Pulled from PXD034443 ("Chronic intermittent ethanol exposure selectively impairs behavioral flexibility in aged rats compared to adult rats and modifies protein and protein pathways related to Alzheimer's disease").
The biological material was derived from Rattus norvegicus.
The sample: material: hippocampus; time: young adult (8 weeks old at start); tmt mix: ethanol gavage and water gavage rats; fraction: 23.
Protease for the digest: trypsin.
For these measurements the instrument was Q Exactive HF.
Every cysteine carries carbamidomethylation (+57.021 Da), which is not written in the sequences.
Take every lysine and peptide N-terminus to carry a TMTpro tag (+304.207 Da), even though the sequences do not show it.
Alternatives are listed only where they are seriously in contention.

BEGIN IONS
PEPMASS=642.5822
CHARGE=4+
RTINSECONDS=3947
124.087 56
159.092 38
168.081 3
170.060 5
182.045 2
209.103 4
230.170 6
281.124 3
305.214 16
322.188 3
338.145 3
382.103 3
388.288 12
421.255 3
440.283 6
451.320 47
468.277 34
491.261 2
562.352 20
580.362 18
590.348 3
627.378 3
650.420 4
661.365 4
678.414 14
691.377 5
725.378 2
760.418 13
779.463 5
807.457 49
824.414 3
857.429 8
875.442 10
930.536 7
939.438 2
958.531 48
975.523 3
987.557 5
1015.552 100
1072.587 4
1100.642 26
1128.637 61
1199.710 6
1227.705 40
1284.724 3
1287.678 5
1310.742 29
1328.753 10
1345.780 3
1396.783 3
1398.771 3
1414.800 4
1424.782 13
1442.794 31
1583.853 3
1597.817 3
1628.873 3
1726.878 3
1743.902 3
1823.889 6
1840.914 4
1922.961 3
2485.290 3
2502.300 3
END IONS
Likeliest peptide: YPIEHGIITNWDD(-18.01)M(+15.99)EK - 75%; else YPIEHGIITNWDDM(+15.99)E(-18.01)K - 10%; else YPIEHGIITNWD(-18.01)DM(+15.99)EK - 5%
Interpreted peaks for the first candidate: 451.320 y1; 580.362 y2; 824.414 y4; 939.438 y5; 468.277 b1; 678.414 b3; 807.457 b4; 1227.705 b8; 1328.753 b9; 1442.794 b10; 1628.873 b11; 1743.902 b12; 1840.914 b13; 562.352 y2-H2O; 760.418 y4-CH4SO; 875.442 y5-CH4SO; 1310.742 b9-H2O; 1424.782 b10-H2O; 1726.878 b12-NH3; 1823.889 b13-NH3; 440.283 a1; 650.420 a3; 779.463 a4; 1199.710 a8; 1414.800 a10; 421.255 int HGII; 159.092 immonium W; 305.214 whole tag